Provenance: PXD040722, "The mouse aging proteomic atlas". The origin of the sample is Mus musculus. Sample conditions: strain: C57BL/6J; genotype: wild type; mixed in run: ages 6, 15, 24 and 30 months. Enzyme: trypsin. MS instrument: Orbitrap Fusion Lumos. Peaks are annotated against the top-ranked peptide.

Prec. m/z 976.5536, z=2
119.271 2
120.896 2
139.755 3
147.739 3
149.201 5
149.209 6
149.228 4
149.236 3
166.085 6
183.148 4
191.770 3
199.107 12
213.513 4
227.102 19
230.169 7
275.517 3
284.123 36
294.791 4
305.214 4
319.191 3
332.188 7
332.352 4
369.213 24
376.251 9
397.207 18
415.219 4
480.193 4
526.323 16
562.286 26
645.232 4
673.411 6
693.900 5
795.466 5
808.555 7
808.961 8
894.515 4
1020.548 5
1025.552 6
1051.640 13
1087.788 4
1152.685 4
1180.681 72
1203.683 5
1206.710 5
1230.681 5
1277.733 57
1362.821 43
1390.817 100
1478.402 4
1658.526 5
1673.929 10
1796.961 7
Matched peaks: {"166.09": "y1 +F", "562.29": "y5", "376.25": "b1 +(tmtpro)-A", "808.56": "b2 +K(tmtpro)", "1051.64": "b5 +GGE", "1180.68": "b6 +E", "1277.73": "b7 +P", "1390.82": "b8 +L", "808.96": "b10^2 +PE", "1673.93": "b11 +G", "1152.69": "a6", "1362.82": "a8", "199.11": "EP-CO internal", "227.10": "EP internal", "284.12": "PEG internal", "397.21": "LPEG internal", "305.21": "tag ion"}
Suggested sequence: (tmtpro)-AK(tmtpro)GGEEPLPEGLF (very high, 99%)
Mods: a TMTpro tag on the N-terminus and a TMTpro tag on K2
Molecular formula: C77[13C]14H144N16[15N]4O26
Theoretical neutral mass: 1951.0912 Da
Mass error: +0.8 ppm
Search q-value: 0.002
Protein match: Citrate synthase, mitochondrial (Cs, Q9CZU6)
Species: Mus musculus
Observed mass: 1951.093 Da
Stretches of unproven order: G3-E5, P9-E10